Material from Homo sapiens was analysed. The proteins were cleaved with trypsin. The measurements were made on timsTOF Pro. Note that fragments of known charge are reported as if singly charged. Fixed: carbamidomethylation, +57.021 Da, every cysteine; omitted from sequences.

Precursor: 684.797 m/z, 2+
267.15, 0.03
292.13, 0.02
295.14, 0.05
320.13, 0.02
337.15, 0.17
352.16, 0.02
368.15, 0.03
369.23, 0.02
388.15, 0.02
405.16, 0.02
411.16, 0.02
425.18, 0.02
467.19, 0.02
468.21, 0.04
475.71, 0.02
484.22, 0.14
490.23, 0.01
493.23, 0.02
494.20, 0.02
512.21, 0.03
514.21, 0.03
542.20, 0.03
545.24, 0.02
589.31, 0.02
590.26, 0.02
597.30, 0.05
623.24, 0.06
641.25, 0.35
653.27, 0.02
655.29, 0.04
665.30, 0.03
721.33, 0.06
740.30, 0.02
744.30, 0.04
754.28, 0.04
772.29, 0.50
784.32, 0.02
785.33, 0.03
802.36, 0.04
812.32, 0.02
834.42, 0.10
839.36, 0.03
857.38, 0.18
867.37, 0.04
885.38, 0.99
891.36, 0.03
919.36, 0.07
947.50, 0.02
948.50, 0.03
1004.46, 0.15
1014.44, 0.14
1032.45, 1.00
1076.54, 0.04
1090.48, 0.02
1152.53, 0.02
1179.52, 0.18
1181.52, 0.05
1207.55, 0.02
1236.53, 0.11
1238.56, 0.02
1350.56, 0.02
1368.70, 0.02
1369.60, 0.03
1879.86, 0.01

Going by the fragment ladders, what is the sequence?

The precursor appears at m/z 684.797 with charge 2+; its neutral mass is 1367.579 Da.

y ions read from the C-terminal end; the starting point is water plus a proton (19.018):
y? 337.15: +318.13 = an open gap
y? 484.22: +147.07 = F
y? 597.30: +113.08 = L/I
y? 857.38: +260.08 = a gap that may be E + M (this step gives no order)
From the final y ion to the full peptide (MH+): 511.21 = an open gap

b ions: N-terminus first, starting mass one proton (1.007):
b? 368.15: +367.14 = an open gap
b? 425.18: +57.03 = G
b? 512.21: +87.03 = S
b? 641.25: +129.04 = E
b? 772.29: +131.04 = M
b? 885.38: +113.09 = L/I
b? 1032.45: +147.07 = F
b? 1179.52: +147.07 = F
b? 1236.53: +57.01 = G
MH+ less water exceeds the last b ion by 114.05, corresponding to N

So far the sequence reads (367.14 Da)GSEMLFFGN, with masses in place of the unread parts. L = Leu or Ile.

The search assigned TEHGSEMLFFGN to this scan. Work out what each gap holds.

TEH weighs 367.149, for the gap of 367.14.
The whole peptide comes to 1367.582 Da, against 1367.579 measured.

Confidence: 99%
Ions assigned:
267.15 → internal-FF-CO
295.14 → internal-FF
320.13 → y3-NH3
337.15 → y3
352.16 → internal-FFG
368.15 → b3
425.18 → b4
467.19 → y4-NH3
484.22 → y4
494.20 → b5-H2O
512.21 → b5
590.26 → b10^2
597.30 → y5
623.24 → b6-H2O
641.25 → b6
744.30 → a7
754.28 → b7-H2O
772.29 → b7
839.36 → y7-H2O
857.38 → y7
867.37 → b8-H2O
885.38 → b8
1014.44 → b9-H2O
1032.45 → b9
1179.52 → b10
1236.53 → b11